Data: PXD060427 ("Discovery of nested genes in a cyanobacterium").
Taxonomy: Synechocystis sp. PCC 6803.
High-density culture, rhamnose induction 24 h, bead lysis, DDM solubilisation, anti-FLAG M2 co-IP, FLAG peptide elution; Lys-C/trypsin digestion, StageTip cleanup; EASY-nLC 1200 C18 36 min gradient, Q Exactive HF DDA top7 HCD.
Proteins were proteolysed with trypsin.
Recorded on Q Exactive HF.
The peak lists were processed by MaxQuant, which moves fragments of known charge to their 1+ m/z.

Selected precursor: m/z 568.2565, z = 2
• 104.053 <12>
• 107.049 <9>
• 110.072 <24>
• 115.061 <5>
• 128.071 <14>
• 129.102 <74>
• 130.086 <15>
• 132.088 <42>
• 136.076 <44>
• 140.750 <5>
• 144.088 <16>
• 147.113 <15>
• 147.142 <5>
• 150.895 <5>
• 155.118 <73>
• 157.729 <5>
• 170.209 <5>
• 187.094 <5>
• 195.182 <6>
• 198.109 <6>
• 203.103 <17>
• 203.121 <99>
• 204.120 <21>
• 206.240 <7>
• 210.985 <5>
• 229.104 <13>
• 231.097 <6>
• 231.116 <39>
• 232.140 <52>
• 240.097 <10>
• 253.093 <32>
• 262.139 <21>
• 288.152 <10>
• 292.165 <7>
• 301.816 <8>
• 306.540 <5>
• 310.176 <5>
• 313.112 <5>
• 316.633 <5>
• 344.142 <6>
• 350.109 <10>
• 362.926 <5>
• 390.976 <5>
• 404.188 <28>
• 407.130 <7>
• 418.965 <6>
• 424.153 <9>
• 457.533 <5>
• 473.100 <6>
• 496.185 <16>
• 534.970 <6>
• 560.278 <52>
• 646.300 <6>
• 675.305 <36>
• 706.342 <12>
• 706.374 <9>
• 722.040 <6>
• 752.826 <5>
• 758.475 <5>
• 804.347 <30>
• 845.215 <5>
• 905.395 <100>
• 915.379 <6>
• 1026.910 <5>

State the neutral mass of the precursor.
1134.498 Da, the result of (m/z minus 1.00728) times 2.

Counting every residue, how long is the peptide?
Number of residues: 11.

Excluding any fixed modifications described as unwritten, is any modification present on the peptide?
No modifications to list.

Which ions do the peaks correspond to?
ion	m/z
y2 +GR	232.140
y4 +GD	404.188
y6 +GV	560.278
y7 +D	675.305
y8 +E	804.347
y9 +T	905.395
b2 +VM	231.116
a2	203.121
Imm-M	104.053

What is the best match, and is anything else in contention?
VMTEDGVGDGR (99%)

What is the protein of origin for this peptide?
2,3-bisphosphoglycerate-independent phosphoglycerate mutase (gpmI, P74507), residues 207 to 217.

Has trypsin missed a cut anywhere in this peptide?
No.